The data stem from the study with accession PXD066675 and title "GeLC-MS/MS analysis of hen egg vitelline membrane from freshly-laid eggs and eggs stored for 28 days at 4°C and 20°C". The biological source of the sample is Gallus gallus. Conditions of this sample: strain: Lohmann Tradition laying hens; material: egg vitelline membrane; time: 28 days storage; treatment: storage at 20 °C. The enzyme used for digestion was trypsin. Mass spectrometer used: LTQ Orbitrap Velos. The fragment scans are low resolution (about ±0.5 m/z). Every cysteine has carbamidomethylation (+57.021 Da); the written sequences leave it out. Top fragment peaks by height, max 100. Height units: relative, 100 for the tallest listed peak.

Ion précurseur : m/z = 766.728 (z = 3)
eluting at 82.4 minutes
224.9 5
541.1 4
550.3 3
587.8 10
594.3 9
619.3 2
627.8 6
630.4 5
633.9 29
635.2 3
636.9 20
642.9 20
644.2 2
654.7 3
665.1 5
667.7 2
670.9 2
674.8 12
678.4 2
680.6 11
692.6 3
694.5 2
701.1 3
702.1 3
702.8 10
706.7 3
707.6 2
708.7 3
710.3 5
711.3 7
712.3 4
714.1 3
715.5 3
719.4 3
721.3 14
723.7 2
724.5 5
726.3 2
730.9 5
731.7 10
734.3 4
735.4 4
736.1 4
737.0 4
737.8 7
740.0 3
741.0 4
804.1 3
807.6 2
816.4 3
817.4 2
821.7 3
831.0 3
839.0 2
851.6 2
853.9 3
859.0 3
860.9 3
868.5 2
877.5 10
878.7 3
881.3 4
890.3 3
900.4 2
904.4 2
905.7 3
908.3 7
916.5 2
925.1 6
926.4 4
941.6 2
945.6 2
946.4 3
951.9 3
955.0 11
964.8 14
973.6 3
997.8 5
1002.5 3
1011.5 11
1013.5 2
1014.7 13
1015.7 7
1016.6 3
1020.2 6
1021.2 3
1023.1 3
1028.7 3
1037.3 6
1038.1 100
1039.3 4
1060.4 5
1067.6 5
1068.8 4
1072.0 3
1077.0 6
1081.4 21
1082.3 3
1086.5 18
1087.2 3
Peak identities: 877.5 is y7, 1014.7 is y8 +H, 721.3 is y18³⁺, 680.6 is b17³⁺, 633.9 is b11-H2O²⁺, 587.8 is y14³⁺ or b15-H2O³⁺, 642.9 is b11²⁺ or b16³⁺, 702.8 is b12-H2O²⁺ or b12-NH3²⁺, 1011.5 is b17-NH3²⁺ or b17-H2O²⁺, 1081.4 is y18²⁺ or b9-NH3, 878.7 is y7 13C, 1015.7 is y8 13C
Ranking: {"HSPESEQFRADHPFLFLIK": "secure, 99%"}
PTMs: none
Elemental formula: C107H156N28O29
Monoisotopic mass: 2297.1593 Da
Bond coverage: 4 of 18
Precursor neutral mass: 2297.162 Da